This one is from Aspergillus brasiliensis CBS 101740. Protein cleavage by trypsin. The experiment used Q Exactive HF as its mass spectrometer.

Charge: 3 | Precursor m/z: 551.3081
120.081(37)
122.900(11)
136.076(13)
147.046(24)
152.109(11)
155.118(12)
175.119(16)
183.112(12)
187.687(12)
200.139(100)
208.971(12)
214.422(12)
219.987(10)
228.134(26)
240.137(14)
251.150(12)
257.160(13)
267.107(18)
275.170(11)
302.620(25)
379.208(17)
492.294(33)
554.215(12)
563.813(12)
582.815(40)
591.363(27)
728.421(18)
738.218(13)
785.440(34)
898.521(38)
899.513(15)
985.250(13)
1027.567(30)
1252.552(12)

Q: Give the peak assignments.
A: y1 +R = 175.119, y3 +GF = 379.208, y4 +L = 492.294, y5 +V = 591.363, y6 +H = 728.421, y7 +G = 785.440, y8 +L = 898.521, y9 +E = 1027.567, y10++ +H = 582.815, b2 +NI = 228.134, a2 = 200.139, LH internal = 251.150, HE internal = 267.107, imm. F = 120.081

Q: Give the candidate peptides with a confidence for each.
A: NIFLHELGHVLGFR [99%]